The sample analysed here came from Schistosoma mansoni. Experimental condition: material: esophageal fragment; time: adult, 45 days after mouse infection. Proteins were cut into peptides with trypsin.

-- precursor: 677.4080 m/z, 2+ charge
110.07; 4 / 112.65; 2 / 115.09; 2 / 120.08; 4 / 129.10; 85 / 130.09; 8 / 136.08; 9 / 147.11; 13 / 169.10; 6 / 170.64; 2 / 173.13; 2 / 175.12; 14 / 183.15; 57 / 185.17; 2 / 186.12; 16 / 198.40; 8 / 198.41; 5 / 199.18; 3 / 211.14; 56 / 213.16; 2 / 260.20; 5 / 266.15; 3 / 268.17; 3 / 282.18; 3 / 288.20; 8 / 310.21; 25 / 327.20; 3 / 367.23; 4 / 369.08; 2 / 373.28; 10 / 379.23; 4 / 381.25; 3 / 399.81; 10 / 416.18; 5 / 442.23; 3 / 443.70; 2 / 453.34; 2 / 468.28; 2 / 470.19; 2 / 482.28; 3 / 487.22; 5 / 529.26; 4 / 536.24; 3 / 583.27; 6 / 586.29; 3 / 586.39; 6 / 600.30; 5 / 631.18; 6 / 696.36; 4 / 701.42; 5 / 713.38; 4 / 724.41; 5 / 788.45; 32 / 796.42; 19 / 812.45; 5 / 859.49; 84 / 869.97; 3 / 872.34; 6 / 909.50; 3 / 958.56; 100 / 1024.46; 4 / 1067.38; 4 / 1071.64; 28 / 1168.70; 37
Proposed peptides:
- GKPLVASDNVLIK: confident
PTMs: none
Formula: C61H108N16O18
Monoisotopic mass: 1352.8028 Da
Precursor mass error: -1.0 ppm
Bonds covered: 10 of 12
Measured neutral mass: 1352.801 Da
Residues whose order the peaks leave open: G1-K2, N9-V10
Fragment assignments: 129.10 [y1-H2O], 130.09 [y1-NH3], 147.11 [y1], 169.10 [b2-NH3], 183.15 [internal PL-CO], 185.17 [internal LV-CO], 186.12 [b2], 211.14 [internal PL], 213.16 [internal LV], 260.20 [y2], 266.15 [b3-NH3], 310.21 [internal PLV], 327.20 [b7++], 373.28 [y3], 379.23 [b4-NH3], 381.25 [internal PLVA], 416.18 [internal SDNV], 442.23 [internal DNVL], 468.28 [internal PLVAS], 586.39 [y5], 701.42 [y6], 788.45 [y7], 859.49 [y8], 958.56 [y9], 1071.64 [y10], 1168.70 [y11]